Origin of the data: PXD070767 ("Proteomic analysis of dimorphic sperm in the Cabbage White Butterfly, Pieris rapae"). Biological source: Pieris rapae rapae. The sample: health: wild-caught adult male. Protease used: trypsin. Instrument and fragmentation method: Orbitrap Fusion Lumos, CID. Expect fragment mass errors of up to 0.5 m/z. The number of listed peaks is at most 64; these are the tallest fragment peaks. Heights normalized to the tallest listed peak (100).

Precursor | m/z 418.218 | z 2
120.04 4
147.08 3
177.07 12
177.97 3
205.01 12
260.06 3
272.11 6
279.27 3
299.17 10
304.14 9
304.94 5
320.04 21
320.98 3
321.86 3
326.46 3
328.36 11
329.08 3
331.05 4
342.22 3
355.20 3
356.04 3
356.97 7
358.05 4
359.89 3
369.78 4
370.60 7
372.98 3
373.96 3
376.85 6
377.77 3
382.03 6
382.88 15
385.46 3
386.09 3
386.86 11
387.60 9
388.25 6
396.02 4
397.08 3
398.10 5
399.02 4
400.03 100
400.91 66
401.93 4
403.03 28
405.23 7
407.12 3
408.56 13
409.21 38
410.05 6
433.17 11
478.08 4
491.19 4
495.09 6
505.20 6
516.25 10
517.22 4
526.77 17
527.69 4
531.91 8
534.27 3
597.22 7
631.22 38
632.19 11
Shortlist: {"GFDIVER": "high, 85%"}
Modified residues: none
Calculated mass: 834.4236 Da
Intensity explained: 32%
Cleavages seen: 4 of 6
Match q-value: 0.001
Protein match: Peptidase S1 domain-containing protein (PMACD_LOCUS12247, A0A821VPJ1)
Residues whose order the peaks leave open: G1-F2, E6-R7
Peak annotations:
304.14 y2
403.03 y3
516.25 y4
631.22 y5
205.01 b2
320.04 b3
433.17 b4
386.09 y3-NH3
177.07 a2
409.21 precursor-H2O++
120.04 immonium F
517.22 y4 iso1
632.19 y5 iso1